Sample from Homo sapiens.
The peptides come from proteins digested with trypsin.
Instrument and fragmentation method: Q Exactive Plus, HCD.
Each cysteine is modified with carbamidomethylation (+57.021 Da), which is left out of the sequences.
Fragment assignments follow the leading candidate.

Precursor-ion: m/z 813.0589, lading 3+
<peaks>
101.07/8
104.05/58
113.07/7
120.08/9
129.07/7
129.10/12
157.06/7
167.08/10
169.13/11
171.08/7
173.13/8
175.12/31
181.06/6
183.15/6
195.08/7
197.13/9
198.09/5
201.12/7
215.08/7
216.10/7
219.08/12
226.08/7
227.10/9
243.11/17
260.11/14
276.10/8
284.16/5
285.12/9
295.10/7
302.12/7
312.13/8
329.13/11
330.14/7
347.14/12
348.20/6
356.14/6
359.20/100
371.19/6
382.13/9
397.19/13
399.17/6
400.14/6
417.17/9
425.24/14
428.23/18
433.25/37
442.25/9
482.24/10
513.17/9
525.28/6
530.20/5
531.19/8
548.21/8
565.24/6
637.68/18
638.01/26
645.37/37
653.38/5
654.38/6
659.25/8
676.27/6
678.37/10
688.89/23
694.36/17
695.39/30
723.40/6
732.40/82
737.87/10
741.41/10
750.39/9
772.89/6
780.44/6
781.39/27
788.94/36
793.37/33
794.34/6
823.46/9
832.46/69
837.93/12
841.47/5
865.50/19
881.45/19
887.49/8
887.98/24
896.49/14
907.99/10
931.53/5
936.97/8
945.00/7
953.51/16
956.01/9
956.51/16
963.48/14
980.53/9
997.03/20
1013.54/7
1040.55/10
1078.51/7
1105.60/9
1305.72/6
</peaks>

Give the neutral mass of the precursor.
The expression (m/z − 1.00728) × 3 evaluates to 2436.155 Da.

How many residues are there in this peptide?
23 amino acid residues.

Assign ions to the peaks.
a2: 101.07
Imm-M: 104.05
b2: 129.07
internal PV-CO: 169.13
internal SI-CO: 173.13
y1: 175.12
internal PV: 197.13
internal QS-H2O: 198.09
internal SI: 201.12
internal QS: 216.10
internal MS: 219.08
internal NQ: 243.11
b3: 260.11
internal GMS: 276.10
internal SPV: 284.16
internal SNQ-H2O: 312.13
b4-H2O: 329.13
internal SNQ: 330.14
b4: 347.14
y6-H3PO4²⁺: 348.20
y3: 359.20
internal SSPV: 371.19
y6²⁺: 397.19
internal SSNQ: 417.17
internal PVLD: 425.24
y8-H3PO4²⁺: 433.25
y4-H3PO4: 442.25
y8²⁺: 482.24
b6-H2O: 530.20
b6-NH3: 531.19
b6: 548.21
y12-H3PO4²⁺: 645.37
b7-NH3: 659.25
b7: 676.27
y13-H3PO4²⁺: 688.89
y12²⁺: 694.36
y6-H3PO4: 695.39
y14-H3PO4²⁺: 732.40
y13²⁺: 737.87
y14²⁺: 781.39
y15-H3PO4²⁺: 788.94
y6: 793.37
y16-H3PO4²⁺: 832.46
y15²⁺: 837.93
y8-H3PO4: 865.50
y16²⁺: 881.45
y17-H3PO4²⁺: 896.49
y17-NH3²⁺: 936.97
y18-H3PO4²⁺: 953.51
y8: 963.48
y9-H3PO4: 980.53
y19-H3PO4²⁺: 997.03
y20-H3PO4²⁺: 1040.55
y9: 1078.51

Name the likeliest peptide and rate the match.
#1 AGMSSNQSISSPVLDAVPRT[+79.9663]PSR [0.98]

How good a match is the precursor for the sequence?
The calculated m/z comes out at 813.0562, for an error of +3.3 ppm.

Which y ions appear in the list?
y1, y3, y6, y8, y9, y12, y13, y14, y15 and y16.